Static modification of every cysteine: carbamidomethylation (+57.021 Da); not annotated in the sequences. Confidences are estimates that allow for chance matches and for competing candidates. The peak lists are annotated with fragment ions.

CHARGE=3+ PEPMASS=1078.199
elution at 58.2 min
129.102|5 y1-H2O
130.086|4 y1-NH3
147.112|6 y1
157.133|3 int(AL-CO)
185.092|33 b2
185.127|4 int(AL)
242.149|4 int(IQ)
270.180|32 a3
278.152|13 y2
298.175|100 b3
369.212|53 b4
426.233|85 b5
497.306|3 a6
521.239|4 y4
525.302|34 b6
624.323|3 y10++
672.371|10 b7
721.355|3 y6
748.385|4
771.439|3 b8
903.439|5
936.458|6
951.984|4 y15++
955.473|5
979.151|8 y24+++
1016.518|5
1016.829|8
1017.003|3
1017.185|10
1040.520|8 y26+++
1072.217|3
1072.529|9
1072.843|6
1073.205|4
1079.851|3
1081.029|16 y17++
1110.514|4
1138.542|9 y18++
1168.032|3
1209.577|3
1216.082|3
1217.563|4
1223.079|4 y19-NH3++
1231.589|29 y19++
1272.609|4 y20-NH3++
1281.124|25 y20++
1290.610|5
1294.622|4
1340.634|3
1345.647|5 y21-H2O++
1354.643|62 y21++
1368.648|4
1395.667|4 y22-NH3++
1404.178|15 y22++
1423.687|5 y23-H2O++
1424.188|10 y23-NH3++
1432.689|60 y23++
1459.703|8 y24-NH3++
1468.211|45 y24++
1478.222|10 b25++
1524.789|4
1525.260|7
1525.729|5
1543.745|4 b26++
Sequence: [Acetyl]-AALAGVFVWDEERIQEEELQRSINEMK
Assignment confidence: very high
PTMs: acetylation on the N-terminus | Chemical formula: C141H222N38O47S | Share of listed intensity explained: 86% | Backbone bonds with an ion: 16 of 26 | Source protein: StAR-related lipid transfer protein 7, mitochondrial (STARD7, Q9NQZ5) | Organism: Homo sapiens | Residues the ladder does not order: R13-E17, E18-R21, S22-I23, N24-E25

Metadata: Sample from Homo sapiens. The peptide ions were fragmented by HCD.